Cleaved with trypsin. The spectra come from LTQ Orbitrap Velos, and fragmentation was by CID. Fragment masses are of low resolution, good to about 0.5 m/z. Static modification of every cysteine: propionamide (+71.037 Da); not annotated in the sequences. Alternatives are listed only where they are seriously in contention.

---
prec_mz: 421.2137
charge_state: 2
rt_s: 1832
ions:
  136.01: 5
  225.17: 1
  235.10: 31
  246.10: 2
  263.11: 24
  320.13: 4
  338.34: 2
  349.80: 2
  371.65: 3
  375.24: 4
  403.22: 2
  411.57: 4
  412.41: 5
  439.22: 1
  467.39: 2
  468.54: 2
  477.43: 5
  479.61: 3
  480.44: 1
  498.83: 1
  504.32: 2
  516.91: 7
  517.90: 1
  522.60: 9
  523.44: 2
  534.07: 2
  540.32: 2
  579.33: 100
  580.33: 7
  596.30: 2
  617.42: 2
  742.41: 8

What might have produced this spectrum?
VYGFEAR [99%]

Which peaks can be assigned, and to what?
136.01 -> imm. Y; 235.10 -> a2; 263.11 -> b2; 320.13 -> b3; 371.65 -> y6^2; 375.24 -> y3; 412.41 -> prec-18^2; 522.60 -> y4; 523.44 -> y4+i; 579.33 -> y5; 580.33 -> y5+i; 742.41 -> y6

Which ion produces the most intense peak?
m/z 579.33 is y5: the last 5 residues (GFEAR), charge 1+.

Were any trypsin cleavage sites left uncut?
No missed sites.

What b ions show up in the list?
b2 and b3.

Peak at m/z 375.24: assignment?
That peak, m/z 375.24, is y3: the last 3 residues (EAR), charge 1+.